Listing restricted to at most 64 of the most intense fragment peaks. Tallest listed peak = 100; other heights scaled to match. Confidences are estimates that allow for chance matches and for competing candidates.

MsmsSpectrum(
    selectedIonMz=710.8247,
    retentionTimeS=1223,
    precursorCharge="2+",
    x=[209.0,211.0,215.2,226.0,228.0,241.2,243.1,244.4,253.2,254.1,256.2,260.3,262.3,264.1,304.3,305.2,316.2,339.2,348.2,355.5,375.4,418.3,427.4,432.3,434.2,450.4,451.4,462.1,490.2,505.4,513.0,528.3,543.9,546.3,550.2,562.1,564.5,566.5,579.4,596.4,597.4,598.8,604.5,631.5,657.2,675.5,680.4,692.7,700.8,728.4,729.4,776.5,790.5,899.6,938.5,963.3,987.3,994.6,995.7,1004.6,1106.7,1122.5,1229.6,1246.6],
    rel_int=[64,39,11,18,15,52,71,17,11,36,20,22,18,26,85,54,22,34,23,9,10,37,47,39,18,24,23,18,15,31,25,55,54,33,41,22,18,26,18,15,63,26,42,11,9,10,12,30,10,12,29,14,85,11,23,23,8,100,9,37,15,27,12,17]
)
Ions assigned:
ion	m/z
y8+	994.6
y2+	304.3
y6+	790.5
b4+	427.4
b9+	1004.6
y4+	546.3
b7-NH3+	729.4
y9+	1122.5
y9++	562.1
b11+	1246.6
b7-H2O+	728.4
b11-NH3+	1229.6
b6+	631.5
y5+	675.5
y8+ 13C	995.7
b9-NH3+	987.3
Peptide matches:
  AINQGM[+15.9949]DEELER | very strong, 99%
Theoretical neutral mass: 1419.6300 Da | Explained intensity: 29% | Neutral mass: 1419.635 Da

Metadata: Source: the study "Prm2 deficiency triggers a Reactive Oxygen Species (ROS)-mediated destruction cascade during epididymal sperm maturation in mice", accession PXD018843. Species of origin: Mus musculus. Sperm lysed in RIPA with DTT; SDS-PAGE, lanes cut into 12 fractions, in-gel tryptic digestion; nanoAcquity LC on HSS-T3 C18 column coupled to LTQ Orbitrap Elite; label-free quantification. Digested with trypsin. Data were collected with CID fragmentation on LTQ Orbitrap Elite. Fragment tolerance: 0.5 m/z.